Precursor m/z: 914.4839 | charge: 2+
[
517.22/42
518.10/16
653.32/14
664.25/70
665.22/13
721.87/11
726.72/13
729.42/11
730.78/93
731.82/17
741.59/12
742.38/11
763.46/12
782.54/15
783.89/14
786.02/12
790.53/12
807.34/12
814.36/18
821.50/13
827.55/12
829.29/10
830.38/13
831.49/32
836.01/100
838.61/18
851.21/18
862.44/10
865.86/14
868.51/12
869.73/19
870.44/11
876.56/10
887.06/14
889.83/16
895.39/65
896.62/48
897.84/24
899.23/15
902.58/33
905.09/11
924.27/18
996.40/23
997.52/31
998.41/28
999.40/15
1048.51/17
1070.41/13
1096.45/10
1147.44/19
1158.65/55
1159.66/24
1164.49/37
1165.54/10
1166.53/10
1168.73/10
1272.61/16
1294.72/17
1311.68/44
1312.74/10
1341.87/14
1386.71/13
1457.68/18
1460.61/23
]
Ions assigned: 517.22: y5, 664.25: y6, 763.46: y7, 876.56: y8, 1158.65: y11, 1272.61: y12, 1386.71: y13, 1457.68: y14, 729.42: y14++, 786.02: y15++, 814.36: y16++, 1164.49: b12, 1311.68: b13, 653.32: b7-NH3, 1048.51: b11-NH3, 1294.72: b13-NH3, 518.10: y5 isotope, 665.22: y6 isotope, 1159.66: y11 isotope, 1165.54: b12 isotope, 1312.74: b13 isotope
Best hit: SLGIANNPANLVFPDGTK
Match confidence: 0.99
Elemental formula: C81H130N22O26 | Calculated mass: 1826.9527 Da | Bonds covered: 10 of 17 | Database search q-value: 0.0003 | Source protein: FAD-binding domain-containing protein (KP509_31G037200, A0A8T2QXV4) | Protein positions: 85-102 | Taxon: Ceratopteris richardii | Neutral mass: 1826.953 Da | Residues whose order the peaks leave open: S1-L2, P8-N10, P14-K18

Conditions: The analysed material came from Ceratopteris richardii. Conditions of this sample: run type: fraction series; material: frond extract; extract: native extract, size exclusion chromatography. The digest was prepared with trypsin. What were the spectra measured on? Orbitrap Fusion. Expect fragment mass errors of up to 0.5 m/z.